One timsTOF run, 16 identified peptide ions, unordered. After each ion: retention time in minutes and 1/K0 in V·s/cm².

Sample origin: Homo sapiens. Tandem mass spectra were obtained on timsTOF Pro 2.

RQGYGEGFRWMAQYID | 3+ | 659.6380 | 39.3 min | 0.800
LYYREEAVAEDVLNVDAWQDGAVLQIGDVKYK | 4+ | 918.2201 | 45.3 min | 1.114
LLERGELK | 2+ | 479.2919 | 19.6 min | 0.829
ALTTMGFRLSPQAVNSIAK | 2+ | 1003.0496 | 36.9 min | 1.210
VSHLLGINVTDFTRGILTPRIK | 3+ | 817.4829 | 41.8 min | 1.054
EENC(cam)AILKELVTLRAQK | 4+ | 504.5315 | 36.4 min | 0.775
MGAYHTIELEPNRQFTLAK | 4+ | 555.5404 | 31.6 min | 0.865
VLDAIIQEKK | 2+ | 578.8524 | 25.4 min | 0.918
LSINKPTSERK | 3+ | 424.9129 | 15.7 min | 0.711
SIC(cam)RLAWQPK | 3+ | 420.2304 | 26.7 min | 0.748
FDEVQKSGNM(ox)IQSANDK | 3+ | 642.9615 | 37.7 min | 0.831
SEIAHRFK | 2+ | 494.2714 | 14.6 min | 0.805
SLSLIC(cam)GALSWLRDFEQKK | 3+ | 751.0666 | 52.6 min | 0.947
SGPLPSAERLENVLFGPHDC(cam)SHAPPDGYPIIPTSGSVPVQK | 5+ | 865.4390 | 41.8 min | 1.088
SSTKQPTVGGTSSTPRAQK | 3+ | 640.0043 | 14.0 min | 0.876
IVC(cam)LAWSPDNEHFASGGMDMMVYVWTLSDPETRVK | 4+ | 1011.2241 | 51.6 min | 1.120